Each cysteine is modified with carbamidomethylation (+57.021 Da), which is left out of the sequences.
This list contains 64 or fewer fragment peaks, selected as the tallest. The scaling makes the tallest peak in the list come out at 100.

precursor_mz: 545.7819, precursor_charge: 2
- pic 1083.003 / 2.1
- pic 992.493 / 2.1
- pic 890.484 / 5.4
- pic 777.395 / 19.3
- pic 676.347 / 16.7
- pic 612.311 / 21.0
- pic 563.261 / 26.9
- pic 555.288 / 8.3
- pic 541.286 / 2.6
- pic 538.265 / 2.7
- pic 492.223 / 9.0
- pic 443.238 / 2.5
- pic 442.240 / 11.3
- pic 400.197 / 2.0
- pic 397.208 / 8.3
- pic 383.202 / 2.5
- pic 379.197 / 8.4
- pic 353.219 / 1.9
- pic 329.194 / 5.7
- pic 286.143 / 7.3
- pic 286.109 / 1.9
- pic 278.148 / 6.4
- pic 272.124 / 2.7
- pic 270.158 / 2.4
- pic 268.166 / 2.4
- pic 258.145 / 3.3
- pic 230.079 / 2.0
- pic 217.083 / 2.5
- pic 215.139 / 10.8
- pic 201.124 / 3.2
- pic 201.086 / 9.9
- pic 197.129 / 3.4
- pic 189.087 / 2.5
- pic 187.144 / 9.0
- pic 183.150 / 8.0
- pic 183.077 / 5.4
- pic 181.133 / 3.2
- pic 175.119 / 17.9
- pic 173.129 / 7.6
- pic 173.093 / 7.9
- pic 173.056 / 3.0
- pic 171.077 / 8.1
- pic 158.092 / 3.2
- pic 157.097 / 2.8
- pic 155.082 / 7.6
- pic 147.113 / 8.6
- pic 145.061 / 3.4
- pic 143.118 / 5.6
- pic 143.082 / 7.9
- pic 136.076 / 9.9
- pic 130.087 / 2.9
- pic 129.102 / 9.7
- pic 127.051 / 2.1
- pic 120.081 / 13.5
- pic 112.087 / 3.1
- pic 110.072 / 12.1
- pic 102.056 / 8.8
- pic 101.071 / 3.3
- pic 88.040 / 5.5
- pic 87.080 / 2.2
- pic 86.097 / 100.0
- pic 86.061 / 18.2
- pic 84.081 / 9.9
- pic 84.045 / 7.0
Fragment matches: 84.045 [imm E-H2O] | 86.097 [imm L/I] | 88.040 [imm D] | 102.056 [a1] | 112.087 [imm R-NH3] | 158.092 [y1-NH3] | 173.093 [a2] | 175.119 [y1] | 183.077 [b2-H2O] | 187.144 [internal LT-CO] | 197.129 [internal LT-H2O] | 201.086 [b2] | 215.139 [internal LT] | 397.208 [b4-H2O] | 492.223 [y4] | 563.261 [y5] | 676.347 [y6] | 777.395 [y7] | 890.484 [y8]
Assignment: EALTLAMADR (confident)
Modified residues: none
Molecular formula: C45H79N13O16S
Share of listed intensity explained: 52%
Protein: Synemin (Synm, Q70IV5)
Residues: 281-290
Organism: Mus musculus
Neutral mass: 1089.549 Da

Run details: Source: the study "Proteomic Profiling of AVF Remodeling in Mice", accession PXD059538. organism=Mus musculus. Recorded for this sample: material: inferior vena cava tissue; time: postoperative day 7. Proteolysis was carried out with trypsin. Mass spectrometer used: Q Exactive HF.